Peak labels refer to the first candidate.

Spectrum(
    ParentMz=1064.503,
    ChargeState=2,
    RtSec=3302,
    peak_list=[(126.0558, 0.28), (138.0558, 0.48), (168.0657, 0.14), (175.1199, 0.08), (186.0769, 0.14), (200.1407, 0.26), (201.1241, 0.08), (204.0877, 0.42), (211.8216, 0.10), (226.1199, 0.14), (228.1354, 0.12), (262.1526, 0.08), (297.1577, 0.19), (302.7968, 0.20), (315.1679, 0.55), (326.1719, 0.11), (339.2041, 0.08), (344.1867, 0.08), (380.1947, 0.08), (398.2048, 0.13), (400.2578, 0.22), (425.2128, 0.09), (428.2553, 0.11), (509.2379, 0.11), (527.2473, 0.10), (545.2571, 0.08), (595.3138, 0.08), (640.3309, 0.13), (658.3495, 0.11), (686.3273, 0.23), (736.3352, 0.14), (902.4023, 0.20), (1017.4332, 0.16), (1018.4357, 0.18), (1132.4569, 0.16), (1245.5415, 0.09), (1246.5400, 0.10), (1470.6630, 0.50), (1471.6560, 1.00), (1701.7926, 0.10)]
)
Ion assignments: {"175.1199": "y1", "262.1526": "y2", "425.2128": "y3", "686.3273": "y5", "902.4023": "y7", "1017.4332": "y8", "1132.4569": "y9", "1245.5415": "y10", "1470.6630": "y12", "201.1241": "b2", "315.1679": "b3", "428.2553": "b4", "658.3495": "b6", "297.1577": "b3-H2O", "640.3309": "b6-H2O", "400.2578": "a4", "339.2041": "internal PQL", "1018.4357": "y8 isotope", "1246.5400": "y10 isotope"}
Best match: LSNITEPQLDDTDFNYSR
How sure: 0.99
PTMs: none
Chemical formula: C91H138N24O35
Theoretical neutral mass: 2126.9756 Da
Matched intensity: 44%
Bonds covered: 12 of 17
Order not fixed by the main ion series: L1-S2, T5-E6, P7-Q8, T12-D13, F14-N15

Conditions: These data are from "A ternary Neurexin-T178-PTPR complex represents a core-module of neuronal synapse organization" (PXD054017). Organisms in this study: Mus musculus and Rattus norvegicus. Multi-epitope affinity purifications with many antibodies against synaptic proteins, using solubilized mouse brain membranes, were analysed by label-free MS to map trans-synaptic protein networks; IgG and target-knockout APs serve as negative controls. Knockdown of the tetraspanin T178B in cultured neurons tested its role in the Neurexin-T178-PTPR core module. The sample was digested using trypsin. Fragmentation was carried out by HCD.